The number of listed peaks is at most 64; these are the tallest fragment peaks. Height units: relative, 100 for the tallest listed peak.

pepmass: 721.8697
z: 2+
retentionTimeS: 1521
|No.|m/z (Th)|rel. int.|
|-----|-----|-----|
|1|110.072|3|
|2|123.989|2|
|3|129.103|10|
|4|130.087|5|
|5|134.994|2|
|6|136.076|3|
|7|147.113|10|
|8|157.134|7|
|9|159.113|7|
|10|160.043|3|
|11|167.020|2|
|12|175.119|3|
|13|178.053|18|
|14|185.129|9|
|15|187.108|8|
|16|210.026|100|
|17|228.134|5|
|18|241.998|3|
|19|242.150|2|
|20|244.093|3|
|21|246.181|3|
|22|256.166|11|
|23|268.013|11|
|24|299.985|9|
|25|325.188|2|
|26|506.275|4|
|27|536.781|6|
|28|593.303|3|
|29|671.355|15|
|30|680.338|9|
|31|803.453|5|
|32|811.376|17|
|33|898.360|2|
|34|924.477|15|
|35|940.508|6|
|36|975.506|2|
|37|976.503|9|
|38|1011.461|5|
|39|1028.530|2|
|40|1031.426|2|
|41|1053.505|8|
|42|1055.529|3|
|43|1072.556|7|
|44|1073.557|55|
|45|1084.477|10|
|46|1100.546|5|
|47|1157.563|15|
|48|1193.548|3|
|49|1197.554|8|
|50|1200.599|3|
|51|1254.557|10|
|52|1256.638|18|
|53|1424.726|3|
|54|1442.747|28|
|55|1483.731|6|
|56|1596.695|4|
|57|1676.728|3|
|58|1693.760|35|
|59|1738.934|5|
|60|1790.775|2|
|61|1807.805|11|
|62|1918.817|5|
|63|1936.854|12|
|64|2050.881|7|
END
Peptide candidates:
#1 SVVGC[+57.0215]HSLEDLVK: 0.99
Modified residues: carbamidomethylation on C5 | Elemental formula: C61H103N17O21S | Calculated monoisotopic mass: 1441.7235 Da | Explained intensity: 19% | Cleavages seen: 8 of 12 | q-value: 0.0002 | From protein: 6-phosphogluconate dehydrogenase, decarboxylating (ACA1_191560, L8GP85) | Residues: 44-56 | Taxon: Acanthamoeba castellanii | Measured neutral mass: 1441.725 Da
Ions assigned:
- 1256.638: y11
- 1157.563: y10
- 147.113: y1
- 1084.477: b10
- 129.103: y1-18
- 187.108: b2
- 1197.554: b11
- 159.113: a2
- 940.508: y8
- 1100.546: y9
- 130.087: y1-17
- 803.453: y7
- 110.072: immonium H
- 246.181: y2
- 325.188: b4-18
Probable second peptide in the scan: LAGM[+15.9949]EIMSSPSFR, 2+, precursor 721.34. Ions: y1 175.119, b2 185.129, b3 242.150, y4 506.275, y5 593.303, y6 680.338, y7 811.376, y9 1053.505

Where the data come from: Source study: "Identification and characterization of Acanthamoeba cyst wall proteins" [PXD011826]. The sample originates from Acanthamoeba castellanii str. Neff. Sample conditions: strain: Neff; material: purified mature cyst walls. Enzyme: trypsin.